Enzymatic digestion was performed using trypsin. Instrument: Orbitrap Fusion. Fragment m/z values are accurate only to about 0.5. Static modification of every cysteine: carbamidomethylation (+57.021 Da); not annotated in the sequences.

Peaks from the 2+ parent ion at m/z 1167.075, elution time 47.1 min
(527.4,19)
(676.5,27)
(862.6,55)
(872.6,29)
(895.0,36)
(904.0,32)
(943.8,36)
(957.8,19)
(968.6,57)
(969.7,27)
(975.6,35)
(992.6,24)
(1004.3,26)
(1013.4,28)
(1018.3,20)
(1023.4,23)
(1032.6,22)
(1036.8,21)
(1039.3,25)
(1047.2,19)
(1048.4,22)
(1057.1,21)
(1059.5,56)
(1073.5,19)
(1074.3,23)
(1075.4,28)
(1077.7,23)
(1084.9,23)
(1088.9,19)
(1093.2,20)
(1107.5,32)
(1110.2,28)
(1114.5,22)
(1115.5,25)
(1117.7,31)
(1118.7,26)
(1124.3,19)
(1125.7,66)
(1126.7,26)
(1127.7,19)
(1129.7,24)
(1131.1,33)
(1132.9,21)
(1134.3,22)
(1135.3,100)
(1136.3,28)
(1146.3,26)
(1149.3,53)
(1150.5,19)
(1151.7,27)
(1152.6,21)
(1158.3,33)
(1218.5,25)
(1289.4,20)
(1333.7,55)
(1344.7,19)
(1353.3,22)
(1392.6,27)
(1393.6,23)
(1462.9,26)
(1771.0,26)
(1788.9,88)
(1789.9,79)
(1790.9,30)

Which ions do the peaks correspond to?
- b6-18, 527.4
- y5, 676.5
- y7, 862.6
- b9, 872.6
- y15^2+, 895.0
- y16^2+, 968.6
- y8, 975.6
- y17^2+, 1004.3
- y18^2+, 1032.6
- b11, 1115.5
- y20^2+, 1117.7
- precursor-18^2+, 1158.3
- y11, 1333.7
- b17, 1771.0
- y15, 1788.9
- y15 isotope, 1789.9

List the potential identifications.
VGIGAFPTEQDNEIGELLQM[Oxidation]R (99%)

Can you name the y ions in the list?
y5, y7, y8, y11, y15, y16, y17, y18 and y20.

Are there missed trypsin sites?
No site was missed.